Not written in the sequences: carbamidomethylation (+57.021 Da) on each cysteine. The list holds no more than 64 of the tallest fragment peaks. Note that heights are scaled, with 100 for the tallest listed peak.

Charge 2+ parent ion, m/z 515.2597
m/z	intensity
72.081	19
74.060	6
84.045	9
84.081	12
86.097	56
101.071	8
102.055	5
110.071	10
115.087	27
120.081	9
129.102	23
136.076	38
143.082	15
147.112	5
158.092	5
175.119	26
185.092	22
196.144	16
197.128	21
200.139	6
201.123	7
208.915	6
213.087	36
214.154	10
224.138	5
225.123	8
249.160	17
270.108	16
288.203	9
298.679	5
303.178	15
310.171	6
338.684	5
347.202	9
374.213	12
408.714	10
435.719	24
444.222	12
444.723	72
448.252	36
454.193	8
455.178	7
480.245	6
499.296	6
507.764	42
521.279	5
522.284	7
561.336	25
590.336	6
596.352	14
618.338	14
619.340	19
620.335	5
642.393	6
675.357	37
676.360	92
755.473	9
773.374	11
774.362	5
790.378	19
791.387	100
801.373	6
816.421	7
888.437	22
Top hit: AAPDGPFAGAR, probability 0.99
Formula: C45H68N14O14; Theoretical neutral mass: 1028.5039 Da; Bonds covered: 8 of 10; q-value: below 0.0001; Protein: 3-isopropylmalate dehydrogenase (leuB, A0A1R1JJ01); Location: 144-154; Stretches of unproven order: G9-A10
Peak identities:
* 115.087 = a2
* 120.081 = imm F
* 143.082 = b2
* 158.092 = y1-NH3
* 175.119 = y1
* 303.178 = y3
* 374.213 = y4
* 444.222 = y9 2+
* 521.279 = y5
* 618.338 = y6
* 675.357 = y7
* 790.378 = y8

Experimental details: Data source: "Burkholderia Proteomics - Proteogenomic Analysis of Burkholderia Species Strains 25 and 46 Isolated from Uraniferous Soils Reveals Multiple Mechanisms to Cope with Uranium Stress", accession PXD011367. Sample origin: Burkholderia sp. H5.7(2011). Sample conditions: strain: SRS-46; genome: SAMN08567954; material: cells; treatment: uranyl nitrate; dose: 1000 µM uranium; time: 1 day; medium: 4 M medium with 0.04% yeast extract. Digest: trypsin. Spectra were acquired on Q Exactive.